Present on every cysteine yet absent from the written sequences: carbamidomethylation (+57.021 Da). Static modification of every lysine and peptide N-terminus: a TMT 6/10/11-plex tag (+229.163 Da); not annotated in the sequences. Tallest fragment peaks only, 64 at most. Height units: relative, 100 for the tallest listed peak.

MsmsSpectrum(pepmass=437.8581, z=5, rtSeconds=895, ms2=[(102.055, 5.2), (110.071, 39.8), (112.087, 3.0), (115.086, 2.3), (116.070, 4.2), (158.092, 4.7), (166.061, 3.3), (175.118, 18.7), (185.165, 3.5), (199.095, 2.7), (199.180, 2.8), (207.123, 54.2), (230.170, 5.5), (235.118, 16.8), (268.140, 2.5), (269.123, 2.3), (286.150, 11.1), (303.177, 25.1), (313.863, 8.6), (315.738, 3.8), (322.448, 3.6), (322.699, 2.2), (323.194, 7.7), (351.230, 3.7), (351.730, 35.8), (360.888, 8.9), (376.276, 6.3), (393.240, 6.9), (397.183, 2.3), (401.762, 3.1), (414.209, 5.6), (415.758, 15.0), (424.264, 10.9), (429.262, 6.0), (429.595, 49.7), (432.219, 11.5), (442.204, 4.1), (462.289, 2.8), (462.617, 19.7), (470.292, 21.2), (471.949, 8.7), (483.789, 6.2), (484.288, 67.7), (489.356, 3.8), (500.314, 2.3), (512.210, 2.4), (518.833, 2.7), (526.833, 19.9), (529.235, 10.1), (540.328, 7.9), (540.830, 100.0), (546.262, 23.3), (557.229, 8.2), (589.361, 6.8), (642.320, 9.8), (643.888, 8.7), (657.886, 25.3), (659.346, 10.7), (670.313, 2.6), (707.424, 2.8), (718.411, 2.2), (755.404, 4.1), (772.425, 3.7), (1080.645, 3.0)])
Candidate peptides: {"KDQHLPHVIINEQR": "99%"}
PTMs: only the fixed ones; Chemical formula: C91[13C]8H163N27[15N]2O26; Theoretical neutral mass: 2184.2533 Da; Precursor error: +0.4 ppm; Organism: Gallus gallus; Order not fixed by the main ion series: K1-D2
Annotation: 102.055: immonium E; 110.071: immonium H; 112.087: immonium R-NH3; 158.092: y1-NH3; 175.118: y1; 207.123: int(PH-CO); 230.170: cleaved tag; 235.118: int(PH); 286.150: y2-NH3; 303.177: y2; 323.194: b4^3; 351.730: b2^2; 360.888: b5^3; 393.240: b6^3; 414.209: y3-H2O; 415.758: b3^2; 432.219: y3; 471.949: b8^3; 484.288: b4^2; 529.235: y4-NH3; 540.830: b5^2; 546.262: y4; 589.361: b6^2; 642.320: y5-NH3; 657.886: b7^2; 659.346: y5; 707.424: b8^2; 755.404: y6-NH3; 772.425: y6; 1080.645: b5

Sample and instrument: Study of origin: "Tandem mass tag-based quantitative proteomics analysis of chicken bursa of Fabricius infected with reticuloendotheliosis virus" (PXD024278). This one is from Gallus gallus. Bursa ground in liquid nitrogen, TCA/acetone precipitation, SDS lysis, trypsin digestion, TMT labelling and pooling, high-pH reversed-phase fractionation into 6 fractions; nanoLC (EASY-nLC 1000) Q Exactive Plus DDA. Experimental condition: strain: specific-pathogen-free chicken; material: bursa of Fabricius; fraction: 5. The protein sample was treated with trypsin for digestion. Mass spectrometer Q Exactive Plus, fragmentation HCD.